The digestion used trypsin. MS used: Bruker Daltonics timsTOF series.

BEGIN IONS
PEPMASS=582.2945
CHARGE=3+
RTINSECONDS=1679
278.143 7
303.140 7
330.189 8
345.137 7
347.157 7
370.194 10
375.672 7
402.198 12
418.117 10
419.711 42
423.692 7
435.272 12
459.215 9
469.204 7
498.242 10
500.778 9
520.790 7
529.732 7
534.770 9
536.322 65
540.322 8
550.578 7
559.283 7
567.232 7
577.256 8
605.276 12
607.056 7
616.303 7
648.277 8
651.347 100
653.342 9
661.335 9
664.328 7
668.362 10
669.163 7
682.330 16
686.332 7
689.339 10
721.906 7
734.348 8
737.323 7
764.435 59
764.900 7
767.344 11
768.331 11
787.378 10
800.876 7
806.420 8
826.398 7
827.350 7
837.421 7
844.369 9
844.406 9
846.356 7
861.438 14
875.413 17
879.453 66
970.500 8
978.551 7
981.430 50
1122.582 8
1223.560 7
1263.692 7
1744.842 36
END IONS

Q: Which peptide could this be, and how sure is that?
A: HQNKDGSVDIDTLFR
Confidence: very high

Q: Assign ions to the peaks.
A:
- y5, 651.347
- y7, 879.453
- y4, 536.322
- y6, 764.435
- b9, 981.430
- y7-H2O, 861.438
- y3, 435.272
- b11++, 605.276
- b7, 767.344
- y10, 1122.582
- b5-H2O++, 303.140

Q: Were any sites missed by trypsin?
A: 1: after K4.

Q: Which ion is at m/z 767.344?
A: The peak at m/z 767.344 is the ion b7, which here means the first 7 residues (HQNKDGS), charge 1+.

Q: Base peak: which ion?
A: m/z: 651.347 | Ion: y5 | Description: the last 5 residues (DTLFR), charge 1+